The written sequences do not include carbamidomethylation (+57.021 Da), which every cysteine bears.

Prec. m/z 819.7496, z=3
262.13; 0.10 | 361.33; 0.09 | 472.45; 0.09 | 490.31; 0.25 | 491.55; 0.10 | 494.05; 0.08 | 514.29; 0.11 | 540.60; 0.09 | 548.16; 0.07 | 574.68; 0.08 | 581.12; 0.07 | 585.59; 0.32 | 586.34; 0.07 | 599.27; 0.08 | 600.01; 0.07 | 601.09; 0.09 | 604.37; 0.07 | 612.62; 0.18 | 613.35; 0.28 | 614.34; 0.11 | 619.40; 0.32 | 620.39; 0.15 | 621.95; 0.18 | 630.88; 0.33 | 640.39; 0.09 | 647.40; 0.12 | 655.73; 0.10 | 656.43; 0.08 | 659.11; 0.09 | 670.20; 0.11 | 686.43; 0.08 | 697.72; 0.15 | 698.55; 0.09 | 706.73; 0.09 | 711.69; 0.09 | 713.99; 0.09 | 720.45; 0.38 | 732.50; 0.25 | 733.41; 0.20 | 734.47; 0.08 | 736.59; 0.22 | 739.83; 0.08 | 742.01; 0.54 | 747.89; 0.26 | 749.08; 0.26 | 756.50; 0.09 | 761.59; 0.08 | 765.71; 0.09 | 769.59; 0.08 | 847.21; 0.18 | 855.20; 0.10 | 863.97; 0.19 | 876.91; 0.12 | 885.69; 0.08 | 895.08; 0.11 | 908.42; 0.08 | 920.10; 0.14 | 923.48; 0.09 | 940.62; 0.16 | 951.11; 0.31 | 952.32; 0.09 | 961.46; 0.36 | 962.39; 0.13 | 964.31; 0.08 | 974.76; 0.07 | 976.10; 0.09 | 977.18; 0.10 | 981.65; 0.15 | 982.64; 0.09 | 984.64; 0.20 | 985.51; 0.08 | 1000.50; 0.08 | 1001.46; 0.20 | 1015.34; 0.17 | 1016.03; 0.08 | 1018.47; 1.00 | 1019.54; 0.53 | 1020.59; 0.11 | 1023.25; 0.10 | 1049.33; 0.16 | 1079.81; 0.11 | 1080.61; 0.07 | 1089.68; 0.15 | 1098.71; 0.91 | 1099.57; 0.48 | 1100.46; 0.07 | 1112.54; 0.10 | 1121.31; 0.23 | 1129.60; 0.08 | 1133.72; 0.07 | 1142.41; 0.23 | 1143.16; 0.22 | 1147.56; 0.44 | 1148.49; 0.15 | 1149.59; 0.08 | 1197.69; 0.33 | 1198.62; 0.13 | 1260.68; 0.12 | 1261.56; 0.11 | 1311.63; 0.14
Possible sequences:
* TDPTVVKDELVLEGNDLEEVSR - 99%
Modified residues: none; Explained intensity: 49%; Bonds covered: 13 of 21; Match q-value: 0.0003
Fragment annotation: y9+ = 1018.47, b20++ = 1098.71, y9+ 13C = 1019.54, y10+ = 1147.56, b13++ = 720.45, y8+ = 961.46, b11+ = 1197.69, y11++ = 630.88, y5+ = 619.40, b6+ = 613.35, b14++ = 749.08, y4+ = 490.31, y6+ = 732.50, y20++ = 1121.31, b21++ = 1142.41, b18++ = 984.64, y9-NH3+ = 1001.46, b19++ = 1049.33, y10+ 13C = 1148.49, y5+ 13C = 620.39, b17++ = 920.10, y8+ 13C = 962.39, b11+ 13C = 1198.62, y11+ = 1260.68, b6+ 13C = 614.34, y11+ 13C = 1261.56, b5+ = 514.29, y2+ = 262.13, y3+ = 361.33, b11++ = 599.27, y9-H2O+ = 1000.50, y10-H2O+ = 1129.60

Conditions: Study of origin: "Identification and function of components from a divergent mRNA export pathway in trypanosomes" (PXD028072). Origin (species): Trypanosoma cruzi Dm28c. Experimental condition: strain: Dm28c; treatment: pull-down bait TcSub2. Protein digestion was performed with trypsin. Note that the instrument was LTQ Orbitrap XL ETD. Fragment m/z values are accurate only to about 0.5.